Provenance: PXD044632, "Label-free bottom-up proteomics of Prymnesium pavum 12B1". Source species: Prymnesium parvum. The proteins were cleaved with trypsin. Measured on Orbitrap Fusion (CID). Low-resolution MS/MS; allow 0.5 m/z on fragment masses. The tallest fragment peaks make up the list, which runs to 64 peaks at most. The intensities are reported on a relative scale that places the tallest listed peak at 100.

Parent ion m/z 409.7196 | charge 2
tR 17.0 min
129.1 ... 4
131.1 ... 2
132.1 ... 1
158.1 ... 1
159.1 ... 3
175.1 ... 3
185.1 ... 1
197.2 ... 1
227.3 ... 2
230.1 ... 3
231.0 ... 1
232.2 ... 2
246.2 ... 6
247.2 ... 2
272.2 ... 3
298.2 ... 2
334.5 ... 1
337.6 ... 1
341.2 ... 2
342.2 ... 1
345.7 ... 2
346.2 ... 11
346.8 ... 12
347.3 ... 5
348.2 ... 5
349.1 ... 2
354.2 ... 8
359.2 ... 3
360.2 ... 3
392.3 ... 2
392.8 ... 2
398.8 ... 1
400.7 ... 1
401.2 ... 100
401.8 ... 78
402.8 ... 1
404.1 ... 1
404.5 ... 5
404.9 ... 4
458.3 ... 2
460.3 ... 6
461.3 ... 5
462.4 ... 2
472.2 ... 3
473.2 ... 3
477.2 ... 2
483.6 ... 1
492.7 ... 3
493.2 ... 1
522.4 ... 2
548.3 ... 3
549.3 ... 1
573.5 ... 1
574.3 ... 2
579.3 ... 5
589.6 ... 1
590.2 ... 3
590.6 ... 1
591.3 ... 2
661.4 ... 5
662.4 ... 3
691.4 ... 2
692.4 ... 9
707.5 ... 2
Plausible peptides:
- GATEITAR (99%)
Modifications: none | Molecular formula: C33H59N11O13 | Calculated mass: 817.4294 Da | Error: -5.8 ppm | Cleavages seen: 6 of 7 | Protein match: Uncharacterized protein (AB1Y20_000749, A0AB34K9F6) | Observed mass: 817.425 Da | Order not fixed by the main ion series: G1-A2
Ion assignments: 129.1 [b2+], 175.1 [y1+], 230.1 [b3+], 246.2 [y2+], 346.2 [y6++], 347.3 [y3+], 359.2 [b4+], 401.2 [p-H2O++], 460.3 [y4+], 472.2 [b5+]